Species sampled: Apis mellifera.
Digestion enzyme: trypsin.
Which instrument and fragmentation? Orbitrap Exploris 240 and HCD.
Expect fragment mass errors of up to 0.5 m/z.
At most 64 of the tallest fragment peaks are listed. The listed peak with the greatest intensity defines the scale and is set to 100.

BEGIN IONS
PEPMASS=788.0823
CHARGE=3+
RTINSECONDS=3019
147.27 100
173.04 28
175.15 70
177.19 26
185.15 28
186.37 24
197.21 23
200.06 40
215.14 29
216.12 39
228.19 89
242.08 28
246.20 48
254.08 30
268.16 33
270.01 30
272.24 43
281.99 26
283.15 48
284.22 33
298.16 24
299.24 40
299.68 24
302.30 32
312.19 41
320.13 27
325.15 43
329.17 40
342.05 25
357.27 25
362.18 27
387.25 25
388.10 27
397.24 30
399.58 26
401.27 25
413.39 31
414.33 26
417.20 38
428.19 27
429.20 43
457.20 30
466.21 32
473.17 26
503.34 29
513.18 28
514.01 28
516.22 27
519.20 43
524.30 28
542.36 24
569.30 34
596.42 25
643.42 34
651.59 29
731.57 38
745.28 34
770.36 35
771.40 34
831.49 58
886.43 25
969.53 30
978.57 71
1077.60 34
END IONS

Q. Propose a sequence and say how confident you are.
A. ATLQDMAILTGGIVFGDDANLVK (confidence 0.99)

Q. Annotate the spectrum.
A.
| m/z | ion |
|---|---|
| 147.27 | y1 |
| 246.20 | y2 |
| 831.49 | y8 |
| 978.57 | y9 |
| 1077.60 | y10 |
| 173.04 | b2 |
| 643.42 | b13++ |
| 228.19 | y2-H2O |

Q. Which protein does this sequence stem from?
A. Heat shock protein 60A (409384, A0A7M7R753), residues 306 to 328.